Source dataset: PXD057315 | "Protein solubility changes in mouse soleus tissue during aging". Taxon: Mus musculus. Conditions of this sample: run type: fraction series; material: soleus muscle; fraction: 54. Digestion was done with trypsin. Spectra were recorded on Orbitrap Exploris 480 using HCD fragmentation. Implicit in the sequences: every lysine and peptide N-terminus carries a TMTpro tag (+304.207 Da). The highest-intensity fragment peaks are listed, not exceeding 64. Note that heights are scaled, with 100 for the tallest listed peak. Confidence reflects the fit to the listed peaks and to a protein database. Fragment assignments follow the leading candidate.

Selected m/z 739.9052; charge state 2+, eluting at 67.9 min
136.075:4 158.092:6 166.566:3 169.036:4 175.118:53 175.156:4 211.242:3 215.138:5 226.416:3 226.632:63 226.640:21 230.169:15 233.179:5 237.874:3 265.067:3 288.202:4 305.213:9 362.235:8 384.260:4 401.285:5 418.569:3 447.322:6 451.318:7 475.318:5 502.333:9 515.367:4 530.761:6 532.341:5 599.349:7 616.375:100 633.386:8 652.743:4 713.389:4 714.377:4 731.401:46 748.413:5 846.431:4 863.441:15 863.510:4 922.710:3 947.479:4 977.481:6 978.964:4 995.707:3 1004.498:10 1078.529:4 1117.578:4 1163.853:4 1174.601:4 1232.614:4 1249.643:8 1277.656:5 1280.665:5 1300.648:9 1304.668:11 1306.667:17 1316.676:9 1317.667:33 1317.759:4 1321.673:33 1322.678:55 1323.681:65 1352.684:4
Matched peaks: y1 = 175.118, y2 = 288.202, y3 = 401.285, y4 = 502.333, y5 = 616.375, y6 = 731.401, y7 = 846.431, y8 = 947.479, y9 = 1004.498, y10 = 1117.578, b1 = 362.235, b2 = 475.318, b3 = 532.341, b4 = 633.386, b5 = 748.413, b6 = 863.441, b7 = 977.481, b8 = 1078.529, y1-NH3 = 158.092, y3-NH3 = 384.260, y5-NH3 = 599.349, y6-H2O = 713.389, y6-NH3 = 714.377, a2 = 447.322, int(TL) = 215.138, tag ion = 305.213
Leading candidate: GLGTDDNTLIR, firm
PTMs: only the fixed ones; Calculated mass: 1477.8061 Da; Mass error: -6.9 ppm; Intensity explained: 43%; Protein: Annexin A4 (Anxa4, P97429); Neutral mass: 1477.796 Da; Order not fixed by the main ion series: none